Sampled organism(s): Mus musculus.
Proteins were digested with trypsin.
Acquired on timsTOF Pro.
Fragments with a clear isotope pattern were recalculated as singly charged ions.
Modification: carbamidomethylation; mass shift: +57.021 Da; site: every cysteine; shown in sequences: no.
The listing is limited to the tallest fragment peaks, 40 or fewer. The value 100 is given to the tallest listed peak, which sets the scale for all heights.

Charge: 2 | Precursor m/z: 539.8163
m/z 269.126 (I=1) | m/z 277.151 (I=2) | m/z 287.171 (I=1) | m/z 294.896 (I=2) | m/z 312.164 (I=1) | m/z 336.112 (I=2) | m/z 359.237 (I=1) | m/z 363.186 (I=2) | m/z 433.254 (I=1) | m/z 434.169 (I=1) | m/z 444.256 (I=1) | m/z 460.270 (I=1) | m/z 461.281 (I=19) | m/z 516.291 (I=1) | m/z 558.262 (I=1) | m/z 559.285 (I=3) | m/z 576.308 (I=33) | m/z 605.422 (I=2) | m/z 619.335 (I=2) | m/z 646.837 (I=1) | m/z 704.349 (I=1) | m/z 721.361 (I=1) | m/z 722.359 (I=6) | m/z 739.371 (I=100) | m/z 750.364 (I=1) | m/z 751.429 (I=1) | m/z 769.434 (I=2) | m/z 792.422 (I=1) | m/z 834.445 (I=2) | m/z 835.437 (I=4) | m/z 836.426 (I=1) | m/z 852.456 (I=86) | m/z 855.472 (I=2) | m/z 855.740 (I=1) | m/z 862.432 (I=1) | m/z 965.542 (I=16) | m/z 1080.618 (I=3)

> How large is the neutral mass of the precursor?
The expression (m/z − 1.00728) × 2 evaluates to 1077.618 Da.

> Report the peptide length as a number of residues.
The peptide has 9 residues.

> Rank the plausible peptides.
{"ILAYDISKR": "strong, 85%"}

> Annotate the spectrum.
- 852.456: y7+
- 965.542: y8+
- 461.281: b4+
- 576.308: b5+
- 834.445: y7-H2O+
- 835.437: y7-NH3+
- 444.256: b8-NH3++

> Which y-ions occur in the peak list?
y7 and y8.